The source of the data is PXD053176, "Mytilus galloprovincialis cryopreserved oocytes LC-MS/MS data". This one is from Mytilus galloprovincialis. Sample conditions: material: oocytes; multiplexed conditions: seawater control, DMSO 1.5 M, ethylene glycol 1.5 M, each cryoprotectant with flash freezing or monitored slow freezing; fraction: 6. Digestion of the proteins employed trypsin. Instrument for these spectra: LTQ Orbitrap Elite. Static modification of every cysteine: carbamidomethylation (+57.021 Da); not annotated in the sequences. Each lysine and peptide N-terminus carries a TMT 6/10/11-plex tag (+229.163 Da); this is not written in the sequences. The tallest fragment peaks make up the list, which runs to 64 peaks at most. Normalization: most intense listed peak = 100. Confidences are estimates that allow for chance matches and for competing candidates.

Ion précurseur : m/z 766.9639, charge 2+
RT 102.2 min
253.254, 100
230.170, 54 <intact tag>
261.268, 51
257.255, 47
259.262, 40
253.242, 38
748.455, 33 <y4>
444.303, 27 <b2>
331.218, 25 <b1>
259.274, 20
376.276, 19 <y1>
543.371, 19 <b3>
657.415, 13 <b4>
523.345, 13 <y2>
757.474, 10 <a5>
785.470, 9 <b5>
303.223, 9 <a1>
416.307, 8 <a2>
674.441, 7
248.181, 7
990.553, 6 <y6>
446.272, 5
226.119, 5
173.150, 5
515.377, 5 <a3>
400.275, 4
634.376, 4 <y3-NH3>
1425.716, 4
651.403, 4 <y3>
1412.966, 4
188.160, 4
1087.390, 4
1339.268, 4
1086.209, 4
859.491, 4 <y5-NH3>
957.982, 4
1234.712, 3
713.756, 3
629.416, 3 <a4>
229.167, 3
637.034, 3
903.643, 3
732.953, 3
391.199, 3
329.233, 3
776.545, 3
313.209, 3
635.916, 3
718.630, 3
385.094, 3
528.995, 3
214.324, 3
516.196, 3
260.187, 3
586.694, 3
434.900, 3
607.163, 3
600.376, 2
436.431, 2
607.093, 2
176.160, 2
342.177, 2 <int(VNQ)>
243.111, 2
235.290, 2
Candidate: TLVNQPQFK (0.99)
Formula: C65[13C]8H119N15[15N]2O18; Error: +0.3 ppm; Explained intensity: 38%; Protein match: Elongation factor 1-gamma (MGAL_10B038562, A0A8B6FH66); Precursor neutral mass: 1531.913 Da; Stretches of unproven order: none